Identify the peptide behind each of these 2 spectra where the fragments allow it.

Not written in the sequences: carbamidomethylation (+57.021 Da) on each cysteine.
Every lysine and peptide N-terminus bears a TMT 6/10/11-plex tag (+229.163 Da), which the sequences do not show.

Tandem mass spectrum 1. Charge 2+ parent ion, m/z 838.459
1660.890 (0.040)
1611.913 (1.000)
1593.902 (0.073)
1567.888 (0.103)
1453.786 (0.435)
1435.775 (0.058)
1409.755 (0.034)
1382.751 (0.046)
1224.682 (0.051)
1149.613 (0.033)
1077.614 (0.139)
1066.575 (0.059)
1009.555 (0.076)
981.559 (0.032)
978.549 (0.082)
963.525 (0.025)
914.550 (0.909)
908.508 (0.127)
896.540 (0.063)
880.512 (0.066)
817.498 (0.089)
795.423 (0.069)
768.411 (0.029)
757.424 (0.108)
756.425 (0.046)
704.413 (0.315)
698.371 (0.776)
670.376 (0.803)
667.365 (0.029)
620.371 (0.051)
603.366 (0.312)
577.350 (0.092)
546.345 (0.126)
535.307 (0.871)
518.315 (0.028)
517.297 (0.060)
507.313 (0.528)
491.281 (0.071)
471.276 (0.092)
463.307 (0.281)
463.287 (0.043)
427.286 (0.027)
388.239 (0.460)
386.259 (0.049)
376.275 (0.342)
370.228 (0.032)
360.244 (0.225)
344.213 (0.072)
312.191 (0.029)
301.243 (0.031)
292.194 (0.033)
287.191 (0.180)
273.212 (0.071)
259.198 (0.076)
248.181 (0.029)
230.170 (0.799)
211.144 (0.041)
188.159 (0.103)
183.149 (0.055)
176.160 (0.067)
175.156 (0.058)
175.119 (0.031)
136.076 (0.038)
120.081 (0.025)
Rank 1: GTFYPLTGM[Oxidation]SK, confident, 99%
Intensity explained: 72%
Bonds covered: 10 of 10
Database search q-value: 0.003
Peak identities:
1660.890 (0.040) unassigned
1611.913 (1.000) unassigned
1593.902 (0.073) unassigned
1567.888 (0.103) unassigned
1453.786 (0.435) unassigned
1435.775 (0.058) unassigned
1409.755 (0.034) unassigned
1382.751 (0.046) unassigned
1224.682 (0.051) y9-CH4SO
1149.613 (0.033) b9-CH4SO
1077.614 (0.139) y8-CH4SO
1066.575 (0.059) b8
1009.555 (0.076) b7
981.559 (0.032) a7
978.549 (0.082) y7
963.525 (0.025) unassigned
914.550 (0.909) y7-CH4SO
908.508 (0.127) b6
896.540 (0.063) unassigned
880.512 (0.066) a6
817.498 (0.089) y6-CH4SO
795.423 (0.069) b5
768.411 (0.029) y5
757.424 (0.108) unassigned
756.425 (0.046) unassigned
704.413 (0.315) y5-CH4SO
698.371 (0.776) b4
670.376 (0.803) a4
667.365 (0.029) y4
620.371 (0.051) unassigned
603.366 (0.312) y4-CH4SO
577.350 (0.092) unassigned
546.345 (0.126) y3-CH4SO
535.307 (0.871) b3
518.315 (0.028) unassigned
517.297 (0.060) b3-H2O
507.313 (0.528) a3
491.281 (0.071) unassigned
471.276 (0.092) unassigned
463.307 (0.281) y2
463.287 (0.043) unassigned
427.286 (0.027) unassigned
388.239 (0.460) b2
386.259 (0.049) unassigned
376.275 (0.342) y1
370.228 (0.032) b2-H2O
360.244 (0.225) a2
344.213 (0.072) unassigned
312.191 (0.029) int PLT
301.243 (0.031) unassigned
292.194 (0.033) unassigned
287.191 (0.180) b1
273.212 (0.071) unassigned
259.198 (0.076) a1
248.181 (0.029) unassigned
230.170 (0.799) intact tag
211.144 (0.041) unassigned
188.159 (0.103) unassigned
183.149 (0.055) unassigned
176.160 (0.067) unassigned
175.156 (0.058) unassigned
175.119 (0.031) unassigned
136.076 (0.038) Y immonium
120.081 (0.025) F immonium

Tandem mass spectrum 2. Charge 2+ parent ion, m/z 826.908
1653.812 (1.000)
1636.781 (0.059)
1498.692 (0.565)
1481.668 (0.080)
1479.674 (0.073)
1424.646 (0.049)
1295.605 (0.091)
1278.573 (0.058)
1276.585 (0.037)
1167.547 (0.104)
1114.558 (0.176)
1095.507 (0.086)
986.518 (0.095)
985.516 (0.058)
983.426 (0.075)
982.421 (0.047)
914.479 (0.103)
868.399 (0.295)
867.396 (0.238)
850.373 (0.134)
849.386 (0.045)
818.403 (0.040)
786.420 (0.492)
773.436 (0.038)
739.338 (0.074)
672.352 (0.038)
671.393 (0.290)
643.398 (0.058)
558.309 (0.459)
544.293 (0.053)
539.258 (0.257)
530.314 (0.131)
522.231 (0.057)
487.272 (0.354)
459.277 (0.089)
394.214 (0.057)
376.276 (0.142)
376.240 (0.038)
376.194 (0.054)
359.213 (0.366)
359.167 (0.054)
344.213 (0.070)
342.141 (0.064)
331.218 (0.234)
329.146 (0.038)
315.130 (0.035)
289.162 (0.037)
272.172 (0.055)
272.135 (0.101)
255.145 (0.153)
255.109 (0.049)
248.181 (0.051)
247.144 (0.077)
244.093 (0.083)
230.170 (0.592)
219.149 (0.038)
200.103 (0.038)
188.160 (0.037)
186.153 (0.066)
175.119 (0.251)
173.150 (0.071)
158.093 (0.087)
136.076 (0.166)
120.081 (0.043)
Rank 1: unknown

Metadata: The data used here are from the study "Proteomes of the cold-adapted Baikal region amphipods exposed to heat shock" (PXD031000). The study compares the proteome response to acute heat shock in three amphipod species, two cold-adapted endemics and one widespread Holarctic species. Animals acclimated at 6 °C were exposed to 24.6 °C or kept at 6 °C for 24 h, with additional pre-exposure controls and a pooled reference, multiplexed by TMT 10-plex labelling. Sample details: organism: Eulimnogammarus verrucosus; material: whole body; mixed conditions: heat shock (24.6 °C, 24 h), control 6 °C before and after exposition, pooled reference. Digestion of the proteins employed trypsin. Instrument for these spectra: Q Exactive. Charge deconvolution was applied to those fragments whose charge was readable.